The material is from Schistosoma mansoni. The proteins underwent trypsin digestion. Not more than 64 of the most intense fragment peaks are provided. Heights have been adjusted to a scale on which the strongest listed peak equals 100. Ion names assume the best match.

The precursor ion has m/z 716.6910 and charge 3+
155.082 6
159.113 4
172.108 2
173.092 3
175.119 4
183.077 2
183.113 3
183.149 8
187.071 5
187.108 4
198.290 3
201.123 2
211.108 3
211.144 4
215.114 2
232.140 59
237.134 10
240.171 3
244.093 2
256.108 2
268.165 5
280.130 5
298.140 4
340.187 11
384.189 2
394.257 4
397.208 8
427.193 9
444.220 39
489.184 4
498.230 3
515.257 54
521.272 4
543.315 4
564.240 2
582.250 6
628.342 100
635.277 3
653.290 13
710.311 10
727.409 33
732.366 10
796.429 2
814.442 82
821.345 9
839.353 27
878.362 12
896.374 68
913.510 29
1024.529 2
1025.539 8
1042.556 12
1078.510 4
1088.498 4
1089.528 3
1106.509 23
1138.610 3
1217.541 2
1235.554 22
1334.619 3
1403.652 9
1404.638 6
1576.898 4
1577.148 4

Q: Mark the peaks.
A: 175.119 y1 +R | 232.140 y2 +G | 444.220 y4 +PD | 515.257 y5 +A | 628.342 y6 +I | 727.409 y7 +V | 814.442 y8 +S | 913.510 y9 +V | 1042.556 y10 +E | 237.134 b2 +VH | 582.250 b5 +TED | 653.290 b6 +A | 710.311 b7 +G | 839.353 b8 +E | 896.374 b9 +G | 1106.509 b11 +PL | 1235.554 b12 +E | 1334.619 b13 +V | 215.114 y2-NH3 | 427.193 y4-NH3 | 498.230 y5-NH3 | 796.429 y8-H2O | 1138.610 y11-NH3 | 564.240 b5-H2O | 635.277 b6-H2O | 821.345 b8-H2O | 878.362 b9-H2O | 1088.498 b11-H2O | 1217.541 b12-H2O | 1403.652 b14-H2O | 1078.510 a11 | 155.082 internal GP | 159.113 internal VS-CO | 183.149 internal PL-CO | 187.071 internal DA | 187.108 internal VS | 211.144 internal PL | 244.093 internal DAG | 268.165 internal GPL | 340.187 internal PLE | 397.208 internal EGPL

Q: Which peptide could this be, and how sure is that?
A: VHTEDAGEGPLEVSVIAPDGR (prob. 0.98)

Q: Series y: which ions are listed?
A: y1, y2, y4, y5, y6, y7, y8, y9 and y10.